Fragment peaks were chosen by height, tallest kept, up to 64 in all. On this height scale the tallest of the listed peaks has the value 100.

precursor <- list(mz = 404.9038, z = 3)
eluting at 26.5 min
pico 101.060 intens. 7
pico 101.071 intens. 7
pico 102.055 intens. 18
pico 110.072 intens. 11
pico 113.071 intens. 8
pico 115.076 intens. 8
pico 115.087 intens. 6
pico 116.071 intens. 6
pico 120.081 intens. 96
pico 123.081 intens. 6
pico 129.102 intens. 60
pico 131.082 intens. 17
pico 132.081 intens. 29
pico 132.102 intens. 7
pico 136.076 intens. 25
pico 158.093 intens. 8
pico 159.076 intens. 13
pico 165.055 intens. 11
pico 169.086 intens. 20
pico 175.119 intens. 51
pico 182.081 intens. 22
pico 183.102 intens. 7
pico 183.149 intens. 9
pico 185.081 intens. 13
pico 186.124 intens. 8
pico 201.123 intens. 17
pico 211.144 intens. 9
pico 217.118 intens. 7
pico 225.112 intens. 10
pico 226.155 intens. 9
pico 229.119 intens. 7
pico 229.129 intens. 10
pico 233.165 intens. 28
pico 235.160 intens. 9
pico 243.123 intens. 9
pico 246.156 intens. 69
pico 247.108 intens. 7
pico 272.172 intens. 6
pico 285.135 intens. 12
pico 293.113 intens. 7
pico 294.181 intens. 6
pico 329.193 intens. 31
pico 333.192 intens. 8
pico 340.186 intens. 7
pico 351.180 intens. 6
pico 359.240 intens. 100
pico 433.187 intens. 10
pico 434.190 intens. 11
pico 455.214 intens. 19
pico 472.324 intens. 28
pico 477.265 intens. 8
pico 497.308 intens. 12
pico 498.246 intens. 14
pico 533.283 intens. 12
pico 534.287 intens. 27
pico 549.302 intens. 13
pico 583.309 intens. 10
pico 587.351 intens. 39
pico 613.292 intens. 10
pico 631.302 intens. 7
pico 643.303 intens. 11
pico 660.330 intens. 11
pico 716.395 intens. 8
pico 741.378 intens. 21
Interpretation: GTKPLQ[Deamidated]DLIAR (confident)
Formula: C53H93N15O17
Calculated mass: 1211.6874 Da
Precursor mass error: +1.8 ppm
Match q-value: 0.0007
Matched peaks: 359.240 (y3), 246.156 (y2), 175.119 (y1), 587.351 (y5), 472.324 (y4), 741.378 (b7), 455.214 (int. PLQ[Deamidated]D), 131.082 (a2), 159.076 (b2), 497.308 (b5), 229.129 (y2-NH3), 716.395 (y6), 158.093 (y1-NH3), 340.186 (int. PLQ[Deamidated]), 294.181 (y5++)

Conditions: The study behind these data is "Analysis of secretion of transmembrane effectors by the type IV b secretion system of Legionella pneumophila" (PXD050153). Sample: Legionella pneumophila. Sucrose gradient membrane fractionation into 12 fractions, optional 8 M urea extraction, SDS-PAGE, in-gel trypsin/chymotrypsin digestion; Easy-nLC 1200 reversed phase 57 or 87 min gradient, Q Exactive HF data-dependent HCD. The sample was digested using trypsin. Fragmented using HCD.